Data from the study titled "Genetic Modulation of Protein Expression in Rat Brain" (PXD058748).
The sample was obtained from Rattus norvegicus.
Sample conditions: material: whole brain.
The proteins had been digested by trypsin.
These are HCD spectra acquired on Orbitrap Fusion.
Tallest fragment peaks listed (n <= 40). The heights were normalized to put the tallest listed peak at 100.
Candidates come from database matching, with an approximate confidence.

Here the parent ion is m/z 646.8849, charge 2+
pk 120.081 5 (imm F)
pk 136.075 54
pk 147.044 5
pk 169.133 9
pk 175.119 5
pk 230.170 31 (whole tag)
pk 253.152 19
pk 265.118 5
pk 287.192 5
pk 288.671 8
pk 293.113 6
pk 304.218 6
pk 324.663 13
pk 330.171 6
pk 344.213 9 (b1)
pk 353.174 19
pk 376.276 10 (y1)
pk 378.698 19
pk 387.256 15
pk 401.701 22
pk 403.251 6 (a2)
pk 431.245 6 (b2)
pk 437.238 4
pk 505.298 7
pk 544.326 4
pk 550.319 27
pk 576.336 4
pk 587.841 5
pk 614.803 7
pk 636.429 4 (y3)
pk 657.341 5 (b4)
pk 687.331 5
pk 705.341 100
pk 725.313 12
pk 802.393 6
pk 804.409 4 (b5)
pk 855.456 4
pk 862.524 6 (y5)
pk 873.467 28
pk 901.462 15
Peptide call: (+229.16)-NSPEFLK(+229.16)
Confidence: probable
Monoisotopic mass: 1291.7542 Da
Precursor error: +0.8 ppm
Matched intensity: 16%
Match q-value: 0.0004
Measured neutral mass: 1291.755 Da